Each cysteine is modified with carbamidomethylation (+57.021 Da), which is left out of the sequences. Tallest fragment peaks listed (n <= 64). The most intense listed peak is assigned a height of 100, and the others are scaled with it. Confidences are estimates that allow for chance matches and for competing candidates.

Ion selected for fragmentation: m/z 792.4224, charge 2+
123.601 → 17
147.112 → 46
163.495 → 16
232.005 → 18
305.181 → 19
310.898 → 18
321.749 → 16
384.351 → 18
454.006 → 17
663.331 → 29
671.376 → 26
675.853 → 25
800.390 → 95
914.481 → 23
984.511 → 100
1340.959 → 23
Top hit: LGSQTLALHSDGVGTK (confidence 90%)
PTMs: none | Elemental formula: C67H114N20O24 | Calculated mass: 1582.8315 Da | Mass error: -0.8 ppm | Cleavages seen: 6 of 15 | From protein: Phosphoribosylformylglycinamidine cyclo-ligase (purM, A0A060HQ82) | Protein positions: 57-72 | Taxon: Nitrososphaera viennensis
Annotation: 147.112: y(1)+; 305.181: y(3)+; 663.331: y(7)+; 671.376: b(7)+; 800.390: y(8)+; 984.511: y(10)+

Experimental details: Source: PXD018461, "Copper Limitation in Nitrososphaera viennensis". Biological source: Nitrososphaera viennensis EN76. The sample: strain: EN76; material: cells; treatment: copper limitation (TETA chelator); time: 13 days; extract: TRIzol protein extract. Enzymatic digestion was performed using trypsin. The data come from Q Exactive Plus. The software merged each recognised isotope cluster into one peak at charge 1.